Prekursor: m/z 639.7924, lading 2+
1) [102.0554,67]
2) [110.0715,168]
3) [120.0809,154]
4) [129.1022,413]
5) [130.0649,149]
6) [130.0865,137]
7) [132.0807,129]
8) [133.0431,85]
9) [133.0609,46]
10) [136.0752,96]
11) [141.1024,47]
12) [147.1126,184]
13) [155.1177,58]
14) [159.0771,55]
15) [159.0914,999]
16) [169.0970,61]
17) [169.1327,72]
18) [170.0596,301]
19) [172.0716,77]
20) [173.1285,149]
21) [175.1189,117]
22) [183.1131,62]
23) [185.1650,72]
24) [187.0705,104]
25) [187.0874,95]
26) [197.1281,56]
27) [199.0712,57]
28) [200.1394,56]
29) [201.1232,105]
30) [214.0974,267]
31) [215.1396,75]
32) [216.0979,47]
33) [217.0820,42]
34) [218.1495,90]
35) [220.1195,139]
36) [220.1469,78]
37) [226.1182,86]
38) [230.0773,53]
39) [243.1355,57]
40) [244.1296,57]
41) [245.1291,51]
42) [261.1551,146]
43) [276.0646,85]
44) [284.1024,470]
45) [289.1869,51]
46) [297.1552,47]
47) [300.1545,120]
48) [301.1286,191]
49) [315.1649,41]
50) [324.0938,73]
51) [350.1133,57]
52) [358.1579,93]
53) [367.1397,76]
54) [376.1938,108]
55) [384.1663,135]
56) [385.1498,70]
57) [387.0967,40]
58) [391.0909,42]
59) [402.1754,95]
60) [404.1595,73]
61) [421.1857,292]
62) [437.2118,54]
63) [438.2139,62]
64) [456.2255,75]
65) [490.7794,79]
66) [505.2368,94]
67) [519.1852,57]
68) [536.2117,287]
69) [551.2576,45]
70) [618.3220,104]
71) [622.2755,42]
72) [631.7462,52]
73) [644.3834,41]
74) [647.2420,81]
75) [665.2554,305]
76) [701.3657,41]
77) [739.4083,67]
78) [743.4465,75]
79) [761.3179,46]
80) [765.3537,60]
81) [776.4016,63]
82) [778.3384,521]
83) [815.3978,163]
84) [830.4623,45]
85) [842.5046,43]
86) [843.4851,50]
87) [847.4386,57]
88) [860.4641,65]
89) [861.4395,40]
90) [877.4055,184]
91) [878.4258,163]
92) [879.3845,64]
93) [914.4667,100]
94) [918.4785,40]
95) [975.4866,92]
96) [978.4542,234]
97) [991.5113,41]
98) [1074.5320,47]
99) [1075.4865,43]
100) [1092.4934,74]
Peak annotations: y1 at 147.1126; y2 at 261.1551; y3 at 421.1857; y4 at 536.2117; y5 at 665.2554; y6 at 778.3384; y7 at 877.4055; y8 at 978.4542; y9 at 1092.4934; b2 at 301.1286; b3 at 402.1754; y1-18 at 129.1022; y1-17 at 130.0865; y2-17 at 244.1296; y3-17 at 404.1595; y4-17 at 519.1852; y5-18 at 647.2420; y6-17 at 761.3179; b2-17 at 284.1024; b3-18 at 384.1663; b3-17 at 385.1498; internal TV-28 at 173.1285; internal TV-18 at 183.1131; internal TV at 201.1232; internal IE-28 at 215.1396; internal NT at 216.0979; internal IE at 243.1355; internal DC(cam) at 276.0646; internal NTV-18 at 297.1552; internal NTV at 315.1649; internal IED at 358.1579; imm E at 102.0554; imm C(cam) at 133.0431; imm W at 159.0914
Sequences that fit:
1) WNTVIEDC(cam)NK - 0.99
PTMs: carbamidomethylation on C8; Elemental formula: C54H83N15O19S; Mass error: -0.6 ppm; Intensity explained: 53%; Cleavages seen: 9 of 9; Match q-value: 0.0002; Observed mass: 1277.570 Da; Residues the ladder does not order: none

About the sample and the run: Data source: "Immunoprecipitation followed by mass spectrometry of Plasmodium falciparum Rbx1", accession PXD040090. Biological source: Plasmodium falciparum 3D7. Recorded for this sample: genotype: episomal PfRbx1-myc expression; treatment: Myc-Trap immunoprecipitation; extract: anti-Myc immunoprecipitate eluate. The digesting enzyme was trypsin. The instrument in this experiment was Q Exactive HF; ions were fragmented by HCD.